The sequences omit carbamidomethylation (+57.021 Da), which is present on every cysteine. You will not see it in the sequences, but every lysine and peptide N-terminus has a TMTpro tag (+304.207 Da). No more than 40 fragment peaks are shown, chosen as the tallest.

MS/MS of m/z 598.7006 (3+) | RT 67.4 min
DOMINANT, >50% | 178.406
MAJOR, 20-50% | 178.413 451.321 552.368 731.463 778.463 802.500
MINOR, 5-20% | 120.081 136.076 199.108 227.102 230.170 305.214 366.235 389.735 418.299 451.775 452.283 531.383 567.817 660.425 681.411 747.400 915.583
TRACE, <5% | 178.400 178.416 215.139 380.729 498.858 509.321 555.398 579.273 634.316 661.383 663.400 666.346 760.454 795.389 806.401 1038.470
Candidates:
1. LLEAAITPETK [99%]
Modifications: only the fixed ones; Chemical formula: C69[13C]14H142N14[15N]4O24; Error: +0.2 ppm; Share of listed intensity explained: 51%; Bonds covered: 10 of 10; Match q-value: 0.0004; From protein: Cystathionine gamma-lyase (CTH, P32929); Residues: 142-152; Taxon: Homo sapiens; Measured neutral mass: 1793.080 Da; Order taken from the database: none
Ions assigned:
199.108  internal-TP
215.139  internal-IT
227.102  internal-PE
305.214  tag ion
380.729  y4-H2O^2
389.735  y4^2
418.299  b1
451.321  y1
531.383  b2
552.368  y2
660.425  b3
663.400  y3-H2O
681.411  y3
731.463  b4
760.454  y4-H2O
778.463  y4
802.500  b5
915.583  b6

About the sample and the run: Organism(s): Homo sapiens. Sample details: strain: HCT116; material: cell lysate; extract: soluble fraction after 48-58 °C heat gradient; multiplexed treatments: water control, O-acetyl-ADP-ribose, ADP-ribose, nicotinamide, NAD, AMP (1 mM each). The digestion used trypsin. The instrument was Orbitrap Fusion Lumos, and the fragmentation method was HCD.